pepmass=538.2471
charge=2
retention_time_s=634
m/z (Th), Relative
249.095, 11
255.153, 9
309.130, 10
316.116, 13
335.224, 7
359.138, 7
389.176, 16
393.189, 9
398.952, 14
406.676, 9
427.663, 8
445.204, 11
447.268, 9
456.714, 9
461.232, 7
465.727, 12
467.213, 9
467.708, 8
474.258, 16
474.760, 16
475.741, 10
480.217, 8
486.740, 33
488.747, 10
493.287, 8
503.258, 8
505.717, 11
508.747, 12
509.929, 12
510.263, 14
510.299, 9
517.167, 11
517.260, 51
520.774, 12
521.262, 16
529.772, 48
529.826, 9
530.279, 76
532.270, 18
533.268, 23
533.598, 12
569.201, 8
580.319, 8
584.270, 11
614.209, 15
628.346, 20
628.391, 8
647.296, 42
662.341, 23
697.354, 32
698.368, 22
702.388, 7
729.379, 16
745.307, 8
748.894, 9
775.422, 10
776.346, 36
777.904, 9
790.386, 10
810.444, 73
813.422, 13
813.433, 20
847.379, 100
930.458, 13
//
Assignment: EVAEDANEAK
Confidence: secure
Next best: nothing close
Modifications: none | Molecular formula: C43H70N12O20 | Precursor mass error: -3.1 ppm | Matched intensity: 18% | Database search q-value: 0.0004 | From protein: Putative outer membrane protein (NU08_1952, A0A444W004) | Position in protein: 35-44 | Measured neutral mass: 1074.480 Da
Identified fragments: {"y4": 461.232, "y5": 532.270, "y6": 647.296, "y7": 776.346, "y8": 847.379}

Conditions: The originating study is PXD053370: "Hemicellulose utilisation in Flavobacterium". Species sampled: Flavobacterium sp. F52. Sample conditions: material: whole cells; medium: minimal A medium with glucose. The sample was digested using trypsin. Tandem mass spectra were obtained on Orbitrap Fusion.